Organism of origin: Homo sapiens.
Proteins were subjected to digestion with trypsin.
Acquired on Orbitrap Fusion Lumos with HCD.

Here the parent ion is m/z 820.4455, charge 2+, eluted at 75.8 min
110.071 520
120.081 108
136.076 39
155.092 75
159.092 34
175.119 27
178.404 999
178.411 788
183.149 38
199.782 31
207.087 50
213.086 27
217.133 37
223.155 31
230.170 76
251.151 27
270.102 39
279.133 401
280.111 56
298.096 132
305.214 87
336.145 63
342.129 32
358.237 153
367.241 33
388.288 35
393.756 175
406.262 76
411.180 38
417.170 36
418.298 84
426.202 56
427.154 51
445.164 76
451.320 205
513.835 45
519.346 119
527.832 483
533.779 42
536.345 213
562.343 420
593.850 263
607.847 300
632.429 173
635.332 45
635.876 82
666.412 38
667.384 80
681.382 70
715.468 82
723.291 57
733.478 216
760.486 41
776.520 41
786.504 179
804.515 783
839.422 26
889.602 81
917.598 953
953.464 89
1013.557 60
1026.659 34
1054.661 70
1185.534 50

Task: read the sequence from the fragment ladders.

The precursor has m/z 820.4455 and charge 2+, which gives a neutral mass of 1638.876 Da.

For the y series, read from the C-terminus and start from water plus a proton (19.018):
y2 279.133: +260.115 = a gap that may be L/I + M(+15.99), or P + Y (this step gives no order)
y3 426.202: +147.069 = F
y5 723.291: +297.089 = a gap that may be C(+57.02) + H (this step gives no order)
What remains between the final y ion and the whole peptide (MH+)? 916.59 = a gap of unknown composition

b ladder from the N-terminus, baseline proton = 1.007:
b1 406.262: +405.255 = T with the terminal +304.21
b2 519.346: +113.084 = L/I
b3 632.429: +113.083 = L/I
b4 733.478: +101.049 = T
b5 804.515: +71.037 = A
b6 917.598: +113.083 = L/I
b7 1054.661: +137.063 = H

Given the precursor mass, the b ion at 1054.661 and the y ion at 426.202 break bonds that are 160.03 apart: C(+57.02)

These singly charged ions give only part of the sequence: (tmtpro)-TLLTALHC(cam)F<260.115>. Each L may be isoleucine.

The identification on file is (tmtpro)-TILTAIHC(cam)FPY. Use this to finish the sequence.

PY weighs 260.116, for the gap of 260.115.
The peptide's calculated mass is 1638.876 Da.

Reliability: 99%
Peak identities: 110.07 is Imm-H, 120.08 is Imm-F, 136.08 is Imm-Y, 223.16 is int(IH-CO), 251.15 is int(IH), 270.10 is int(HC(cam)-CO), 279.13 is y2, 298.10 is int(HC(cam)), 305.21 is intact tag, 406.26 is b1, 411.18 is int(IHC(cam)), 426.20 is y3, 445.16 is int(HC(cam)F), 519.35 is b2, 527.83 is b7^2, 607.85 is b8^2, 632.43 is b3, 681.38 is b9^2, 715.47 is b4-H2O, 723.29 is y5, 733.48 is b4, 776.52 is a5, 786.50 is b5-H2O, 804.52 is b5, 889.60 is a6, 917.60 is b6, 1026.66 is a7, 1054.66 is b7